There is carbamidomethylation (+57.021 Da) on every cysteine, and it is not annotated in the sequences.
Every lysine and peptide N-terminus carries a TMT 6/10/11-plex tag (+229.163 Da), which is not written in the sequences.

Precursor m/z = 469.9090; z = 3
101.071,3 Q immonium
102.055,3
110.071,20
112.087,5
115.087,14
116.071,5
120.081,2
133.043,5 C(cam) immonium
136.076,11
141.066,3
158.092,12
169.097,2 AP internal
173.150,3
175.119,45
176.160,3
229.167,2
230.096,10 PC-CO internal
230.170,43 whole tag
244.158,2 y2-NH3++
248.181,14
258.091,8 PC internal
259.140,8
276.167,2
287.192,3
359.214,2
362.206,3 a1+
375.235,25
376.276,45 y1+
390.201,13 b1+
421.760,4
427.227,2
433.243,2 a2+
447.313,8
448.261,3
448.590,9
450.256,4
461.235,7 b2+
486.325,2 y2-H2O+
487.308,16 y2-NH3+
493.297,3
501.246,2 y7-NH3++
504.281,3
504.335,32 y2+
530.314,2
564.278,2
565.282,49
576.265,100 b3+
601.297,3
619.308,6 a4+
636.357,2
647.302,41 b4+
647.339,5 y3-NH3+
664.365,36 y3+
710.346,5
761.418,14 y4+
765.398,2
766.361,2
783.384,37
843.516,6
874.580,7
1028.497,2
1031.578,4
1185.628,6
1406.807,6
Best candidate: CADAPCQK (99%)
Modifications: only the fixed ones | Chemical formula: C52[13C]8H100N14[15N]2O18S2 | Theoretical neutral mass: 1406.7052 Da | Error: -0.0 ppm | Intensity explained: 53% | Bond coverage: 7 of 7 | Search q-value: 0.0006 | Observed mass: 1406.705 Da

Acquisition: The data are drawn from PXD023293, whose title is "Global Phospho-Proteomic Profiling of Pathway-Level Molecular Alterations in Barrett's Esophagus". In terms of species, the sample is from Homo sapiens. Recorded for this sample: material: esophageal biopsy; multiplexed: Barrett's esophagus, paired adjacent normal and non-Barrett's control biopsies. Protease used: trypsin. The experiment used Q Exactive HF-X as its mass spectrometer. These are deconvoluted peaks, so an ion of higher charge, the precursor included, can appear at its 1+ m/z.